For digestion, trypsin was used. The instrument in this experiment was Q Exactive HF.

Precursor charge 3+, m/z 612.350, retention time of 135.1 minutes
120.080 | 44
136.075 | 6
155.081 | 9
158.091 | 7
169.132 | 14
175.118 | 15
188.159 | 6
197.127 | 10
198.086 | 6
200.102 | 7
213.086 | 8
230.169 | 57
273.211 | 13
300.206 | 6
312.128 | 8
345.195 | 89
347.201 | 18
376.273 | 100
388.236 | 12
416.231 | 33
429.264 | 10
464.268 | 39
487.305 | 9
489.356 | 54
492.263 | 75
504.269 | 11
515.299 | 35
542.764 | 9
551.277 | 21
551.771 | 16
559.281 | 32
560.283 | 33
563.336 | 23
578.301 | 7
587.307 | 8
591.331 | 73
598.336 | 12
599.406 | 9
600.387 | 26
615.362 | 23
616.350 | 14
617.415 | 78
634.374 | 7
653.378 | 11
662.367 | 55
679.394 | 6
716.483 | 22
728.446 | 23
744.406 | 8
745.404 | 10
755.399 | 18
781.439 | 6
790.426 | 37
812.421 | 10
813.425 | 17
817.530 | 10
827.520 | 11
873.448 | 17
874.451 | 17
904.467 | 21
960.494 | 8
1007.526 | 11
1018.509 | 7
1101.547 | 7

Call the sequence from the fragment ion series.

For precursor m/z 612.350 and charge 3+: neutral mass 1834.028 Da.

Beginning at water plus a proton (19.018), read the y ions from the C-terminus:
y1 376.273: +357.255 = K(+229.16)
y2 489.356: +113.083 = L/I
y3 617.415: +128.059 = Q
y4 716.483: +99.068 = V
y5 817.530: +101.047 = T
Intact peptide (MH+) less the final y ion: 1017.51 = a gap, left open

b ladder, starting at 1.007 for a proton, read from the N-terminus:
b1 345.195: +344.188 = D with the terminal +229.16
b2 492.263: +147.068 = F
b3 591.331: +99.068 = V
b4 662.367: +71.036 = A
b5 790.426: +128.059 = Q
b6 904.467: +114.041 = N
b7 1018.509: +114.042 = N

The matched sequence, (+229.16)-DFVAQNNTVQIK(+229.16), has a theoretical mass of 1834.035 Da. Caveat: nothing in these steps tells L from I.

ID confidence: 99%
Marked peaks:
| m/z | ion |
|---|---|
| 120.080 | immonium F |
| 200.102 | int(AQ) |
| 230.169 | intact tag |
| 345.195 | b1+ |
| 376.273 | y1+ |
| 464.268 | a2+ |
| 489.356 | y2+ |
| 492.263 | b2+ |
| 563.336 | a3+ |
| 591.331 | b3+ |
| 599.406 | y3-H2O+ |
| 600.387 | y3-NH3+ |
| 617.415 | y3+ |
| 634.374 | a4+ |
| 662.367 | b4+ |
| 716.483 | y4+ |
| 790.426 | b5+ |
| 817.530 | y5+ |
| 904.467 | b6+ |
| 1018.509 | b7+ |
| 1101.547 | b8-H2O+ |